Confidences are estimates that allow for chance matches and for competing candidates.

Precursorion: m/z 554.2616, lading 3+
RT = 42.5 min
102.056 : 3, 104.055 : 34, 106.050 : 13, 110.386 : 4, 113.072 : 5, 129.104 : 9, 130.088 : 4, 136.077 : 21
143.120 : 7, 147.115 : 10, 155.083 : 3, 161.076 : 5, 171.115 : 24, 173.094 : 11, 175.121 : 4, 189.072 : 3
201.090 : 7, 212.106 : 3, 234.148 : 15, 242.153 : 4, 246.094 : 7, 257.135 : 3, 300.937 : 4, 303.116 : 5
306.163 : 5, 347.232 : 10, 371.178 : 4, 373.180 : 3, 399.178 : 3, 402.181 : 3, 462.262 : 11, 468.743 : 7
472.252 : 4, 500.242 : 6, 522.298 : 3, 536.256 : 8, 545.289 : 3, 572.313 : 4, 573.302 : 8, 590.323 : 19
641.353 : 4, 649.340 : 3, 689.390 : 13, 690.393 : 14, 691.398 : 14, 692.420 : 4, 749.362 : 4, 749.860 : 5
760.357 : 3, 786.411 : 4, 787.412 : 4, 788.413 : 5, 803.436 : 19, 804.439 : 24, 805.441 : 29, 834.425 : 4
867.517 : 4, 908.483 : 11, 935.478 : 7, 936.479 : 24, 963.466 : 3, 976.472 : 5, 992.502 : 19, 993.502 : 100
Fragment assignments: 102.056 [imm. E], 104.055 [imm. M], 136.077 [imm. Y], 175.121 [y1], 306.163 [y2], 536.256 [y4], 649.340 [y5], 749.362 [y12++], 749.860 [y12++ iso1], 834.425 [y7], 963.466 [y8]
Proposed sequence: YPNWHEGQLTEMR (90%)
Mods: none | Molecular formula: C73H105N21O22S | Intensity explained: 15% | Measured neutral mass: 1659.763 Da | Stretches of unproven order: P2-H5, G7-Q8, T10-E11
Further peaks fit a co-eluting peptide: IGMNVQDLSK (2+), giving 147.115 [y1], 171.115 [b2], 234.148 [y2], 347.232 [y3], 462.262 [y4], 590.323 [y5], 689.390 [y6], 803.436 [y7]

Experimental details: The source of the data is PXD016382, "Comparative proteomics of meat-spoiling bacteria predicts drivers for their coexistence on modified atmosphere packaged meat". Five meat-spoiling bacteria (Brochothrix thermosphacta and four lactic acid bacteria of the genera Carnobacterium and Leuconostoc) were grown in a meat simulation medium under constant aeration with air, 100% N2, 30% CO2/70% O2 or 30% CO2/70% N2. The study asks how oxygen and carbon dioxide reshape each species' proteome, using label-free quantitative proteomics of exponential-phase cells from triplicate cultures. The digesting enzyme was trypsin. Setup: Q Exactive HF-X, HCD.